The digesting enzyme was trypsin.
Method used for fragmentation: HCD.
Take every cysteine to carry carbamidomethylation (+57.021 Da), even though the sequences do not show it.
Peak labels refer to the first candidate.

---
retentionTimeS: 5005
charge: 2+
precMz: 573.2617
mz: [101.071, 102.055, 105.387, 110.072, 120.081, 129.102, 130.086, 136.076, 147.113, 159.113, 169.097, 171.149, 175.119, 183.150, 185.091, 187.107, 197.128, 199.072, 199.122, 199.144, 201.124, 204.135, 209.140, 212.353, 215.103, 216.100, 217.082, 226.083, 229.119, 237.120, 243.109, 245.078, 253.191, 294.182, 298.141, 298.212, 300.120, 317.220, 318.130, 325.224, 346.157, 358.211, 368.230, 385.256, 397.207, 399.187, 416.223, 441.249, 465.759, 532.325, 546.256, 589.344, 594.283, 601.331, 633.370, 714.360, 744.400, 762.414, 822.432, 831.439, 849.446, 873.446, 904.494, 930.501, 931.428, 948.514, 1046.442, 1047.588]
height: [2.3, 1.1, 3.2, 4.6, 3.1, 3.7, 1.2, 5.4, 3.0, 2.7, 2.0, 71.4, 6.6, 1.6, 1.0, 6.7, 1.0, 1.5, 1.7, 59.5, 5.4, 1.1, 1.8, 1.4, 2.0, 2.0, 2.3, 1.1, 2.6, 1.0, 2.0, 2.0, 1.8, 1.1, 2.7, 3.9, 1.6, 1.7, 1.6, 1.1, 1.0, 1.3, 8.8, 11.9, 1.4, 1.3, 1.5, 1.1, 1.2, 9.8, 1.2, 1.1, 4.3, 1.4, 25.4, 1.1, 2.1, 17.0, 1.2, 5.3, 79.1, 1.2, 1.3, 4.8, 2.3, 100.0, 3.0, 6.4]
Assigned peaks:
y1 +K: 147.11
y2 +F: 294.18
y3 +F: 441.25
y5 +CI: 714.36
y8 +DGC: 1046.44
b2 +VD: 215.10
y1-H2O: 129.10
y1-NH3: 130.09
a2: 187.11
Imm-F: 120.08
Suggested sequence: VDGCCIFFK, probability 0.90
PTMs: only the fixed ones
Calculated monoisotopic mass: 1144.5045 Da
Intensity explained: 5%
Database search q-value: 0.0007
Neutral mass: 1144.509 Da
Order not fixed by the main ion series: G3-C4, C5-I6